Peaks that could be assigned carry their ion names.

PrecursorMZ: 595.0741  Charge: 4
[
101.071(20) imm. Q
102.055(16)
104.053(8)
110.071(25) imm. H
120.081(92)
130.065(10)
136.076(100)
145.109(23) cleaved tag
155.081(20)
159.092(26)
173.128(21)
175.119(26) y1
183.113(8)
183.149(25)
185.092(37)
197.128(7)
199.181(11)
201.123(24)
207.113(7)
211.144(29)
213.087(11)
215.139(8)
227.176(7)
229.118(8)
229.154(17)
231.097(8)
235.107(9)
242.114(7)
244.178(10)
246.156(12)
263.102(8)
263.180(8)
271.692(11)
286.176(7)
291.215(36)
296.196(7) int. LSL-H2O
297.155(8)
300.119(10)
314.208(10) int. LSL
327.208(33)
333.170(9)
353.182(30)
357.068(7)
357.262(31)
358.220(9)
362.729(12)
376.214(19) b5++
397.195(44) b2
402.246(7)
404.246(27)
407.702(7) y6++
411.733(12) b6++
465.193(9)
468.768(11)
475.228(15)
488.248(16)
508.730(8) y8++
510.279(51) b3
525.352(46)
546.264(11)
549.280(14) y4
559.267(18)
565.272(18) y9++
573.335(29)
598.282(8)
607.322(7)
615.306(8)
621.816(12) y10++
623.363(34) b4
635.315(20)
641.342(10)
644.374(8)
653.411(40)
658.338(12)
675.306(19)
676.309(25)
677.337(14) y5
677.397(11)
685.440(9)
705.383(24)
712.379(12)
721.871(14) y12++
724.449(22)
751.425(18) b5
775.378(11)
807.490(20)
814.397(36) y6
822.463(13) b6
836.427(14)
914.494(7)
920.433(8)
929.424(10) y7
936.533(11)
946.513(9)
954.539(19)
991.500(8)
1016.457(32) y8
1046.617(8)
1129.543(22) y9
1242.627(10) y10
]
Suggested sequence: [iTRAQ4plex]-HDIIQALSLLLSDHQTLC[Carbamidomethyl]R
Conf.: 99%
PTMs: an iTRAQ 4-plex tag on the N-terminus and carbamidomethylation on C18; Molecular formula: C100[13C]3H173N30[15N]O31S; Theoretical neutral mass: 2376.2705 Da; Error: -1.4 ppm; Intensity explained: 28%; Backbone bonds with an ion: 14 of 18; Taxon: Mus musculus; Residues whose order the peaks leave open: H1-D2, S8-L9, T16-C18

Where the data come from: Source organism: Mus musculus. The sample: material: sperm; itraq mix: Cmtm4 knockout and wild type. The enzyme used for digestion was trypsin. The spectra were recorded on Q Exactive.